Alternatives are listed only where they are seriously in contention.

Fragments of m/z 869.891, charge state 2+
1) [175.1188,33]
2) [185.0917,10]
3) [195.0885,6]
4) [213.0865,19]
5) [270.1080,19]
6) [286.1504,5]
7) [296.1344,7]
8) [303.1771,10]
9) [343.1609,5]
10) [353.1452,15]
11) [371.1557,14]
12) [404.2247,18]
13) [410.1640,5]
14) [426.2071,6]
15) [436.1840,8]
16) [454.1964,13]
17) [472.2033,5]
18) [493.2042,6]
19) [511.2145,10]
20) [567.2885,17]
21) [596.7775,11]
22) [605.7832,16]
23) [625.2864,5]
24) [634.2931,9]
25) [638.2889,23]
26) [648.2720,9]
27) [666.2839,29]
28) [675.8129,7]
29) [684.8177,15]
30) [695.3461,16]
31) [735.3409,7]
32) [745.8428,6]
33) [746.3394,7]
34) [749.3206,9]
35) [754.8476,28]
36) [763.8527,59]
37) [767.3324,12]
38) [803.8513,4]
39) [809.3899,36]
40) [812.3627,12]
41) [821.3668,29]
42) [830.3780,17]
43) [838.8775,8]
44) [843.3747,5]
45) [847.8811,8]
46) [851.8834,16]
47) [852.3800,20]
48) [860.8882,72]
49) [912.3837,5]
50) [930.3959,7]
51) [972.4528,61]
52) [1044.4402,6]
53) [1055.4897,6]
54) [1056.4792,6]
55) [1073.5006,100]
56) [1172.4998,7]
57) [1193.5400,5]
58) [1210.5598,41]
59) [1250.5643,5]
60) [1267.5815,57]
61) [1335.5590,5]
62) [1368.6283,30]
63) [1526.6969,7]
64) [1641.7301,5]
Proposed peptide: PDGTTGHTYNQYTQR
Probability: 99%
Also possible: none
Formula: C73H107N23O27 | Theoretical neutral mass: 1737.7707 Da | Share of listed intensity explained: 89% | Cleavages seen: 14 of 14 | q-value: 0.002 | Order not shown by the fragments: none
Assignments: 175.1188 y1, 185.0917 a2, 195.0885 internal GH, 213.0865 b2, 270.1080 b3, 286.1504 y2-17, 296.1344 internal TGH, 303.1771 y2, 343.1609 a4, 353.1452 b4-18, 371.1557 b4, 404.2247 y3, 454.1964 b5-18, 472.2033 b5, 511.2145 b6-18, 567.2885 y4, 596.7775 y9-18^2+, 605.7832 y9^2+, 625.2864 y10-18^2+, 634.2931 y10^2+, 638.2889 a7, 648.2720 b7-18, 666.2839 b7, 675.8129 y11-18^2+, 684.8177 y11^2+, 695.3461 y5, 735.3409 y12^2+, 749.3206 b8-18, 754.8476 y13-18^2+, 763.8527 y13^2+, 767.3324 b8, 809.3899 y6, 812.3627 y14-18^2+, 821.3668 y14^2+, 860.8882 parent-18^2+, 912.3837 b9-18, 930.3959 b9, 972.4528 y7, 1044.4402 b10, 1055.4897 y8-18, 1056.4792 y8-17, 1073.5006 y8, 1172.4998 b11, 1193.5400 y9-17, 1210.5598 y9, 1250.5643 y10-17, 1267.5815 y10, 1335.5590 b12, 1368.6283 y11, 1526.6969 y13, 1641.7301 y14

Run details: Sample conditions: strain: H9c2. For digestion, trypsin was used. Fragmentation: HCD.